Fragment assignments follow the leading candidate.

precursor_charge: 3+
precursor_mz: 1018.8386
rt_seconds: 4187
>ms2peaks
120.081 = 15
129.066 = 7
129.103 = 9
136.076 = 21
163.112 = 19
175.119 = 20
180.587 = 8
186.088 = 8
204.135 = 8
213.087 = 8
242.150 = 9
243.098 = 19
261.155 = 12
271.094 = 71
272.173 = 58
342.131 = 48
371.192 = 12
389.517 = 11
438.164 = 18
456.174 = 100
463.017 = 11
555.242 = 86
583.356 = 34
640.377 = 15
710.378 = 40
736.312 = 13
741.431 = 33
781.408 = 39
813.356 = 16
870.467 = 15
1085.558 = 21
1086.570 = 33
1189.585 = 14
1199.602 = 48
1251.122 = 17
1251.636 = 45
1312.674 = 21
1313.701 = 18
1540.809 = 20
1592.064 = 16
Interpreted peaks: 175.119 y1+ +R; 272.173 y2+ +P; 583.356 y5+ +PTL; 640.377 y6+ +G; 741.431 y7+ +T; 870.467 y8+ +E; 1085.558 y10+ +SQ; 1199.602 y11+ +N; 1312.674 y12+ +L; 1540.809 y14+ +EV; 271.094 b2+ +(+26)-ED; 342.131 b3+ +A; 456.174 b4+ +N; 555.242 b5+ +V; 438.164 b4-H2O+; 813.356 b15-H2O++; 243.098 a2+; 186.088 int(AN); 120.081 F immonium
What it could be:
#1 (+26)-EDANVFASAMMHALEVLNSQETGPTLPR: 0.90
Precursor mass error: +11.6 ppm
Explained intensity: 64%
Bond coverage: 14 of 27
From protein: Protein enabled homolog (ENAH, Q8N8S7)
Taxon: Homo sapiens
Order not fixed by the main ion series: E1-D2, F6-L14, E15-V16, S19-Q20, P24-L26

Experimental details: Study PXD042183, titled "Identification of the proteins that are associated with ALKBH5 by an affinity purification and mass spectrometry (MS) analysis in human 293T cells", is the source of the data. Organism of origin: Homo sapiens. Sample conditions: strain: HEK293T; material: nuclear extract; genotype: overexpression of HA-tagged ALKBH5; treatment: anti-HA affinity purification (bait HA-ALKBH5); medium: DMEM with 10% fetal bovine serum; extract: anti-HA immunoprecipitate, in-gel. Protein digestion was performed with trypsin. Instrument: Q Exactive, HCD.